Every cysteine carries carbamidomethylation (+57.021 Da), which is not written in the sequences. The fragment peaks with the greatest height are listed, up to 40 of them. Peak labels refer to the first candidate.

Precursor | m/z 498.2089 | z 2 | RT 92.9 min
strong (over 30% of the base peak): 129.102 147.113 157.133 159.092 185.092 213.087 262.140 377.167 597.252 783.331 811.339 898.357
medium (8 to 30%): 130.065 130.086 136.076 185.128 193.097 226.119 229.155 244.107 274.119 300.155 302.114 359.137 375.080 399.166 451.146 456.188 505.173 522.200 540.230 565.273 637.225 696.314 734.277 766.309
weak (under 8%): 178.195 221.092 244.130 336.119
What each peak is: 129.10: y1-H2O | 130.09: y1-NH3 | 136.08: Y immonium | 147.11: y1 | 159.09: W immonium | 185.09: a2 | 193.10: internal GY-CO | 213.09: b2 | 221.09: internal GY | 244.11: internal WG | 244.13: y2-H2O | 262.14: y2 | 274.12: internal DW-CO | 302.11: internal DW | 336.12: internal GYD | 359.14: internal DWG | 377.17: y3 | 399.17: b3 | 451.15: internal GYDD | 456.19: b4 | 522.20: internal DWGY | 540.23: y4 | 597.25: y5 | 734.28: b6 | 766.31: y6-NH3 | 783.33: y6 | 898.36: y7
Proposed peptide: PDWGYDDK - secure
Modifications: none
Calculated monoisotopic mass: 994.4032 Da
Cleavages seen: 7 of 7
From protein: Carbonic anhydrase 1 (CA1, P00915)
Location: 4-11
Organism: Homo sapiens
Precursor neutral mass: 994.403 Da
Specificity: one end was not made by the enzyme
Residues whose order the peaks leave open: none

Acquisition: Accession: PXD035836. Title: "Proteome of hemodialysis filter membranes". The sample was sourced from Homo sapiens. Sample details: material: hemodialysis membrane eluate; clinical group: end stage renal disease; treatment: hemodialysis; extract: chaotropic buffer elution; method: Orbitrap Fusion Lumos. Enzyme used for proteolysis: trypsin. Fragmentation: HCD.